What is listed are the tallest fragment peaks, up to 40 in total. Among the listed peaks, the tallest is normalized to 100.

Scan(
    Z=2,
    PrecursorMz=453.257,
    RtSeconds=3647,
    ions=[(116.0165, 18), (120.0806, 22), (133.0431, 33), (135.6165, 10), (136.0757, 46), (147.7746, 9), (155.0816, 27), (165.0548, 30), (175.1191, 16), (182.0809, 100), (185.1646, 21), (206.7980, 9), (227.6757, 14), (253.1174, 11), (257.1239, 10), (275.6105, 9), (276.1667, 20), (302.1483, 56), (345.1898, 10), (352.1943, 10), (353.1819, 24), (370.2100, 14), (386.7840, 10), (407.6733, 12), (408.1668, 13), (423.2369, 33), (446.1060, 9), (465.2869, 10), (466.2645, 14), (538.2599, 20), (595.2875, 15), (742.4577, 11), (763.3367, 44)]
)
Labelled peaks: 182.08 y1 +Y, 253.12 y2 +A, 257.12 b2 +QQ, 370.21 b3 +L, 352.19 b3-H2O, 353.18 b3-NH3, 465.29 b4-H2O, 466.26 b4-NH3, 136.08 imm(Y)
Candidate: QQLLIGAY
Confidence: secure, 98%
PTMs: none; Elemental formula: C42H68N10O12; Share of listed intensity explained: 34%; Bonds covered: 4 of 7; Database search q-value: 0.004; Protein match: T-complex protein 1 subunit eta (CCT7, Q99832); Location: 431-438; Measured neutral mass: 904.499 Da; Peptide ends: one end was not made by the enzyme; Order not shown by the fragments: L4-G6

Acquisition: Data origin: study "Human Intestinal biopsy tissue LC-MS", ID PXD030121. Species sampled: Homo sapiens. The sample: material: colon biopsy tissue; clinical group: severe ulcerative colitis; treatment: none (no infliximab history). The proteins were cleaved with trypsin. Which instrument and fragmentation? Orbitrap Exploris 480 and HCD.